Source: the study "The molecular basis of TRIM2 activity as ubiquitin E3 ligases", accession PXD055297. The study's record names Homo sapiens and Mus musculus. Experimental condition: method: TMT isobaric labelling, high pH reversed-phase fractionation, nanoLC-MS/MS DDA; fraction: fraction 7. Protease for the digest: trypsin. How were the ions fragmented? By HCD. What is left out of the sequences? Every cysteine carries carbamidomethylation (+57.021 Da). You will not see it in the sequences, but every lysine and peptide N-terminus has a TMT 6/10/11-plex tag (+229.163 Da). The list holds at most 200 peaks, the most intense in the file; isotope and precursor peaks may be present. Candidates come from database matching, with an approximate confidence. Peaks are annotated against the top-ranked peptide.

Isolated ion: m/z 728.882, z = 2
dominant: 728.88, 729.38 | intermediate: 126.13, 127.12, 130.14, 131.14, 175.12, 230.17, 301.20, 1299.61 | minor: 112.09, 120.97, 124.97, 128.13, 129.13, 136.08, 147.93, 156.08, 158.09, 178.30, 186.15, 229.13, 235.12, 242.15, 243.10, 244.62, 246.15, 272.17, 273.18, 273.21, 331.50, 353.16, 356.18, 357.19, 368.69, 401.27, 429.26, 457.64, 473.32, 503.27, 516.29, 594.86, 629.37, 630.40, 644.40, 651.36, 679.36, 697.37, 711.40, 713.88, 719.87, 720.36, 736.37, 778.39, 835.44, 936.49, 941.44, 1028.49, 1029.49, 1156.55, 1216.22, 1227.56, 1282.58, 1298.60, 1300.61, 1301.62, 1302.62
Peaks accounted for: 175.12 y1 +R, 246.15 y2 +A, 778.39 y8, 1028.49 y10 +SY, 1156.55 y11 +Q, 301.20 b1 +A, 429.26 b2 +Q, 516.29 b3 +S, 679.36 b4 +Y, 736.37 b5 +G, 835.44 b6 +V, 936.49 b7 +T, 158.09 y1-NH3, 229.13 y2-NH3, 273.21 a1, 401.27 a2, 651.36 a4, 719.87 p-H2O 2+, 720.36 p-NH3 2+, 728.88 p 2+, 112.09 R-NH3 immonium, 136.08 Y immonium, 230.17 cleaved tag, 126.13 reporter, 127.12 reporter, 128.13 reporter, 129.13 reporter, 130.14 reporter, 131.14 reporter, 729.38 p 2+ isotope, 1029.49 y10 isotope
Sequences that fit:
- AQSYGVTSSTAR: 99%
Formula: C58[13C]4H102N17[15N]O22
Theoretical neutral mass: 1455.7521 Da
Matched intensity: 75%
Bond coverage: 9 of 11
Observed mass: 1455.749 Da
Order not fixed by the main ion series: S8-T10